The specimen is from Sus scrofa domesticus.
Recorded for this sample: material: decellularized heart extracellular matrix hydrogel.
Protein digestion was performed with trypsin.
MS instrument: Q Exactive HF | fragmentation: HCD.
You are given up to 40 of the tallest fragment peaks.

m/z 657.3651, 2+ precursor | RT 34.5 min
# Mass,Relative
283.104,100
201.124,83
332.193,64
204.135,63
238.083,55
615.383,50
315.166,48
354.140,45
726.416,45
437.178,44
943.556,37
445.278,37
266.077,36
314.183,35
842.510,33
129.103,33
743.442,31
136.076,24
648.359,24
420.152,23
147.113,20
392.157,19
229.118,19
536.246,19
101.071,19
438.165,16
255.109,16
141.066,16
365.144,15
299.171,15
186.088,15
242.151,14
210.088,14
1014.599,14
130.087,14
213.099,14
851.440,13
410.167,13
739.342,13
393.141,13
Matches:
1. (cam)-QNATVQGLIQGK 0.60
2. anything else 0.40
Peak annotations: 147.11 y1; 204.14 y2; 332.19 y3; 445.28 y4; 615.38 y6; 743.44 y7; 842.51 y8; 943.56 y9; 1014.60 y10; 186.09 b1; 129.10 y1-H2O; 130.09 y1-NH3; 314.18 y3-H2O; 315.17 y3-NH3; 726.42 y7-NH3; 283.10 b2-NH3; 354.14 b3-NH3; 739.34 b7-NH3; 851.44 b8-H2O; 648.36 precursor-H2O^2+; 201.12 int(TV); 242.15 int(IQ); 299.17 int(QGL); 101.07 Imm-Q